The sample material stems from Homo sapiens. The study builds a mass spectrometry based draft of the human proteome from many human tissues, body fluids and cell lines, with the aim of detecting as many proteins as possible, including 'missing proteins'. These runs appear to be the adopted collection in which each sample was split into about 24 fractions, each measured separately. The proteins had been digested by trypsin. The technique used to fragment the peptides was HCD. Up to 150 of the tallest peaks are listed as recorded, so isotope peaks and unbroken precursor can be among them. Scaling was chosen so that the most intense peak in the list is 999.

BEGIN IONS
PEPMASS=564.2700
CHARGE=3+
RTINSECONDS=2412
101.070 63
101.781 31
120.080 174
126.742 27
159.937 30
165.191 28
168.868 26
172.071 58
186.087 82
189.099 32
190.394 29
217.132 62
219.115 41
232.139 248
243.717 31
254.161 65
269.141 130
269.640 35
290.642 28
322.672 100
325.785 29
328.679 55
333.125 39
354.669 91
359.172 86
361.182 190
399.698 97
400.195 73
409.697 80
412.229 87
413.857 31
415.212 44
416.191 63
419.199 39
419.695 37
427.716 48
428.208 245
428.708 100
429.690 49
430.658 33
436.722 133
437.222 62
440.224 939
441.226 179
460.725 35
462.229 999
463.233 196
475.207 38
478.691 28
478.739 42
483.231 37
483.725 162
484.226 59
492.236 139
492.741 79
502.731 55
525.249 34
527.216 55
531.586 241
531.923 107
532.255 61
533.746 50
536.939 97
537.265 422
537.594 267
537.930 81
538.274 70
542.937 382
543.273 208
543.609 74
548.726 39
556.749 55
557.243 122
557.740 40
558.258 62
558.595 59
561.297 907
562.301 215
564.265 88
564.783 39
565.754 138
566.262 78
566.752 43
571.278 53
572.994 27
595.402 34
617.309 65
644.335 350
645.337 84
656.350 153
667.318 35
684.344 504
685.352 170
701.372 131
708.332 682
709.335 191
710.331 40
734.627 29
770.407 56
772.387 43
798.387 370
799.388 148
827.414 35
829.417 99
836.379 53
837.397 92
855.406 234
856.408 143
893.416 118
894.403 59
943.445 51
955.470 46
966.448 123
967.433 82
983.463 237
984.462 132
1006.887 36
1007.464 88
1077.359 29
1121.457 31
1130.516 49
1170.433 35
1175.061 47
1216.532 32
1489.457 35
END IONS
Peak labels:
* 101.07 = immonium Q
* 120.08 = immonium F
* 172.07 = internal-NG
* 186.09 = internal-GQ
* 232.14 = y2+
* 254.16 = b2+
* 269.14 = b5++
* 269.64 = b5++ 13C
* 322.67 = y6-CH4SO++
* 354.67 = y6++
* 359.17 = internal-PFN
* 361.18 = y3+
* 399.70 = b7++
* 409.70 = y7-H2O++
* 412.23 = a4+
* 416.19 = internal-PFNG
* 419.20 = b8-H2O++
* 419.70 = b8-NH3++
* 428.21 = b8++
* 428.71 = b8++ 13C
* 440.22 = b4+
* 441.23 = b4+ 13C
* 462.23 = y4+
* 463.23 = y4+ 13C
* 483.23 = b9-H2O++
* 483.73 = b9-NH3++
* 484.23 = b9-NH3++ 13C
* 492.24 = b9++
* 492.74 = b9++ 13C
* 542.94 = prec-CH4SO+++
* 543.27 = prec-CH4SO+++ 13C
* 543.61 = prec-CH4SO+++ 13C2
* 556.75 = b10-H2O++
* 557.24 = b10-NH3++
* 557.74 = b10-NH3++ 13C
* 561.30 = y5+
* 562.30 = y5+ 13C
* 564.27 = prec+++
* 644.34 = y6-CH4SO+
* 645.34 = y6-CH4SO+ 13C
* 656.35 = a6+
* 667.32 = b6-NH3+
* 684.34 = b6+
* 685.35 = b6+ 13C
* 708.33 = y6+
* 709.34 = y6+ 13C
* 772.39 = y7-CH4SO+
* 798.39 = b7+
* 799.39 = b7+ 13C
* 827.41 = a8+
* 829.42 = y8-CH4SO+
* 837.40 = b8-H2O+
* 855.41 = b8+
* 856.41 = b8+ 13C
* 893.42 = y8+
* 955.47 = a9+
* 966.45 = b9-NH3+
* 983.46 = b9+
* 984.46 = b9+ 13C
Top candidate: RPGEPFNGQM(+15.99)VTEGR (very high)
Elemental formula: C70H111N23O24S; Share of listed intensity explained: 72%; Protein match: Thrombospondin type-1 domain-containing protein 4 (THSD4, Q6ZMP0); Neutral mass: 1689.788 Da; Order not fixed by the main ion series: R1-P2, G3-E4, G14-R15